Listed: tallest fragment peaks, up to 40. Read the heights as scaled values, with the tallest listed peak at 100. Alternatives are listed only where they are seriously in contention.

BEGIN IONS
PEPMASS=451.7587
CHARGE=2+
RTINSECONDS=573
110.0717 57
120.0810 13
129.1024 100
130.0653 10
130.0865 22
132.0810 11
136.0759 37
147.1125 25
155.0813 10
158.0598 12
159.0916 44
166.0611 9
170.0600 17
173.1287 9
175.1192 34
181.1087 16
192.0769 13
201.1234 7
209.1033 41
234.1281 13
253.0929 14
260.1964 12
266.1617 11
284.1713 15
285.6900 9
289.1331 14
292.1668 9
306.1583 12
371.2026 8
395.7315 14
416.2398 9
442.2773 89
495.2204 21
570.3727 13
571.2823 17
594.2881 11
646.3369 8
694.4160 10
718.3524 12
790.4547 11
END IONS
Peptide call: AHAYTVLK, 99%
Modified residues: none; Formula: C42H67N11O11; Mass error: +0.8 ppm; Intensity explained: 40%; Cleavages seen: 4 of 7; Source protein: Calpain catalytic domain-containing protein (CHLRE_17g728300v5, A0A2K3CQR8); Protein's organism: Chlamydomonas reinhardtii; Observed mass: 901.503 Da; Order not fixed by the main ion series: A3-V6
Assignments: y1 at 147.1125, y2 at 260.1964, y6 at 694.4160, y7^2 at 416.2398, b2 at 209.1033, y1-H2O at 129.1024, y1-NH3 at 130.0865, a2 at 181.1087, H immonium at 110.0717, Y immonium at 136.0759

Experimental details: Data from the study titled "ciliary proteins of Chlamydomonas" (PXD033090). Sample organism: Chlamydomonas reinhardtii. Recorded for this sample: strain: 21gr (CC-1690, mt+); genotype: wild type; material: cilia. Proteins were proteolysed with trypsin. Acquisition: HCD on Q Exactive HF.